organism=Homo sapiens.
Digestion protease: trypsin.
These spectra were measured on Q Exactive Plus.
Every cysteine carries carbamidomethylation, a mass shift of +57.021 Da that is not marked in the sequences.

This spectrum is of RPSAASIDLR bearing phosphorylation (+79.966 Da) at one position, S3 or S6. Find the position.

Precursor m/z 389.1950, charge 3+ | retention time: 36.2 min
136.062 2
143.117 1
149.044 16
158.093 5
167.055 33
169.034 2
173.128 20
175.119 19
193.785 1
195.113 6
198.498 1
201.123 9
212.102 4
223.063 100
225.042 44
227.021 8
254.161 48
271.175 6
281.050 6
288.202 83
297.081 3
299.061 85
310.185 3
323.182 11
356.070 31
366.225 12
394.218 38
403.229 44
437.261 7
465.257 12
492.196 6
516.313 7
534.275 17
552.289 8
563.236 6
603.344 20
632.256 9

RPS(ph)AASIDLR, modified at S3. Evidence: b4 at 492.196, b5 at 563.236 and y5 at 603.344. Fits S3. Does not fit S6.

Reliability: 99%
Fragment annotation: {"158.09": "y1-NH3", "173.13": "int(SI-CO)", "175.12": "y1", "201.12": "int(SI)", "254.16": "b2", "271.18": "y2-NH3", "288.20": "y2", "323.18": "b3-H3PO4", "394.22": "b4-H3PO4", "403.23": "y3", "465.26": "b5-H3PO4", "492.20": "b4", "516.31": "y4", "552.29": "b6-H3PO4", "563.24": "b5", "603.34": "y5", "632.26": "b6-H2O"}